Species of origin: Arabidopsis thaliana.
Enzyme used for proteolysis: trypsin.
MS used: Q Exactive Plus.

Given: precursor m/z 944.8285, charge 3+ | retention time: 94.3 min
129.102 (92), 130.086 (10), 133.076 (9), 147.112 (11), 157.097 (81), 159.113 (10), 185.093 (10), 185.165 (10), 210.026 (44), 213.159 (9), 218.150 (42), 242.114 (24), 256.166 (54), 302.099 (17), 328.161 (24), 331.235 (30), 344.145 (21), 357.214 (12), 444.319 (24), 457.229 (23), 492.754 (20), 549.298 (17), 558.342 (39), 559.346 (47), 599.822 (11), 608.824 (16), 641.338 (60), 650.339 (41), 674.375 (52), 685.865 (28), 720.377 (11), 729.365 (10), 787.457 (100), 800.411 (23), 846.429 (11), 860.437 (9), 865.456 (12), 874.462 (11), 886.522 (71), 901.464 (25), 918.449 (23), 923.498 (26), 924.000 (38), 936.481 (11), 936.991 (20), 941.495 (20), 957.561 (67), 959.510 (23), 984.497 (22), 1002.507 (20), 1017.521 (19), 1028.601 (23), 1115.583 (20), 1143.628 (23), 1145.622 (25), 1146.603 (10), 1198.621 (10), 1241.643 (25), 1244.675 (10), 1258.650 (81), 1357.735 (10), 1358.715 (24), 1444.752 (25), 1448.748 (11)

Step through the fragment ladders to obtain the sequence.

The neutral mass is 2831.464 Da for the 3+ precursor at m/z 944.8285.

y ions: C-terminus first, starting mass water plus a proton (19.018):
y1 147.112: +128.094 = K
y2 218.150: +71.038 = A
y3 331.235: +113.085 = L/I
y4 444.319: +113.084 = L/I
y5 559.346: +115.027 = D
y6 674.375: +115.029 = D
y7 787.457: +113.082 = L/I
y8 886.522: +99.065 = V
y9 957.561: +71.039 = A
y10 1028.601: +71.040 = A
y11 1143.628: +115.027 = D
y12 1258.650: +115.022 = D
y13 1357.735: +99.085 = V
y14 1444.752: +87.017 = S
Delta mass, final y ion to intact peptide (MH+): 1387.72 = a gap that this step does not resolve

Stepping through the b ions from the N-terminus, beginning from a proton (1.007):
b(n) 157.097: +156.090 = a gap, perhaps R, or G + V
b(n) 256.166: +99.069 = V
b(n) 357.214: +101.048 = T
b(n) 800.411: +443.197 = a gap that this step does not resolve
b(n) 901.464: +101.053 = T
b(n) 1002.507: +101.043 = T
b(n) 1115.583: +113.076 = L/I

Given the precursor mass, the b ion at 1115.583 and the y ion at 1444.752 break bonds that are 273.14 apart: a gap that this step does not resolve

Putting the steps together: <gap 156.090>VT<gap 443.197>TTL<gap 273.14>SVDDAAVLDDLLAK. This is not a full sequence. L stands for leucine or isoleucine, which have the same mass.

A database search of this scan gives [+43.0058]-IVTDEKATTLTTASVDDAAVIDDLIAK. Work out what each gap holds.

Gap 156.090 -> [+43.0058]-I (156.090)
Gap 443.197 -> DEKA (443.202)
Gap 273.14 -> TTA (273.132)
Calculated mass 2831.465 Da; observed 2831.464 Da.

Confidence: probable
Annotation: y(1)+ +K = 147.112 | y(2)+ +A = 218.150 | y(3)+ +I = 331.235 | y(4)+ +L = 444.319 | y(5)+ +D = 559.346 | y(6)+ +D = 674.375 | y(7)+ +I = 787.457 | y(8)+ +V = 886.522 | y(9)+ +A = 957.561 | y(10)+ +A = 1028.601 | y(11)+ +D = 1143.628 | y(12)+ +D = 1258.650 | y(13)+ +V = 1357.735 | y(14)+ +S = 1444.752 | b(1)+ +[+43.0058]-I = 157.097 | b(2)+ +V = 256.166 | b(3)+ +T = 357.214 | b(7)+ = 800.411 | b(8)+ +T = 901.464 | b(9)+ +T = 1002.507 | b(10)+ +L = 1115.583 | b(11)++ +T = 608.824 | y(1)-NH3+ = 130.086 | b(9)-H2O+ = 984.497 | b(9)-H2O++ = 492.754 | b(10)-H2O++ = 549.298 | b(11)-H2O+ = 1198.621 | b(11)-H2O++ = 599.822 | b(12)-H2O++ = 650.339 | b(13)-H2O++ = 685.865 | a(1)+ = 129.102 | int. VI-CO = 185.165 | int. VI = 213.159 | int. DDA = 302.099 | int. IDD = 344.145 | int. IDDL = 457.229